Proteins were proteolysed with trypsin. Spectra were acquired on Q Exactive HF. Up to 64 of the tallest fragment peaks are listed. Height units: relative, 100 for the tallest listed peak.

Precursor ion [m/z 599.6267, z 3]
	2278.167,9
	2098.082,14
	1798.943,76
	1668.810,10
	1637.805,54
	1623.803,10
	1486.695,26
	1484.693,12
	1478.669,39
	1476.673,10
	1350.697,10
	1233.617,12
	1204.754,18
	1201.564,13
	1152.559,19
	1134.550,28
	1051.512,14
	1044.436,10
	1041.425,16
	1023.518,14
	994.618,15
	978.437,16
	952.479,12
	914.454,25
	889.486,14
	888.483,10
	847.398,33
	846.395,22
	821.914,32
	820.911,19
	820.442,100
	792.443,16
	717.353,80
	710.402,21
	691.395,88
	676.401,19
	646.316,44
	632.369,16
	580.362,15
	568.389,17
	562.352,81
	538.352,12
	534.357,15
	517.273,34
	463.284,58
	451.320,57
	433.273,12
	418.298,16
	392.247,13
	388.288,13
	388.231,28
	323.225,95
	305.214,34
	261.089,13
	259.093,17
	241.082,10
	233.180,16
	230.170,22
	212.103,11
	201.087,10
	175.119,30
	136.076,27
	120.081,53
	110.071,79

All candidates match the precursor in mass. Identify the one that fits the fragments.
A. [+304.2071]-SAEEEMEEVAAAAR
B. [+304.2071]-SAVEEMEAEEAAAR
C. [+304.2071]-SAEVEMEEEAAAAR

[+304.2071]-SAVEEMEAEEAAAR (B).

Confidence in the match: 0.99
Peak assignments: 175.12 = y1, 305.21 = intact tag, 388.23 = y4, 392.25 = b1, 463.28 = b2, 517.27 = y5, 534.36 = a3, 562.35 = b3, 646.32 = y6, 691.40 = b4, 717.35 = y7, 792.44 = a5, 820.44 = b5, 846.40 = y8